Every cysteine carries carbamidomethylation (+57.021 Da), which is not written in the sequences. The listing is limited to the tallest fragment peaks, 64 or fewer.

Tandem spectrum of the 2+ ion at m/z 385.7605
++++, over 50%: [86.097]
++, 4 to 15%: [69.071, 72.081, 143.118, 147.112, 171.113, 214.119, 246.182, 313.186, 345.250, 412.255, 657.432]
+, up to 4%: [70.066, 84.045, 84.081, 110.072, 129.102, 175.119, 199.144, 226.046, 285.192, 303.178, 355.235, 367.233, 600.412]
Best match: IGGVVVVK
ID confidence: 80%
Not ruled out: none of these (confidence 20%)
Marked peaks: imm V at 72.081; imm K-NH3 at 84.081; imm L/I at 86.097; y1-H2O at 129.102; a2 at 143.118; y1 at 147.112; b2 at 171.113; int(VV) at 199.144; int(GGV) at 214.119; y2 at 246.182; int(GGVV) at 313.186; y3 at 345.250; int(GVVV) at 355.235; y6 at 600.412; y7 at 657.432

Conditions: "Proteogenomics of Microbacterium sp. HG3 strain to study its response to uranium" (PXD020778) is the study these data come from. Sample origin: Microbacterium sp. The sample: strain: HG3. enzyme=trypsin. Run on Q Exactive HF.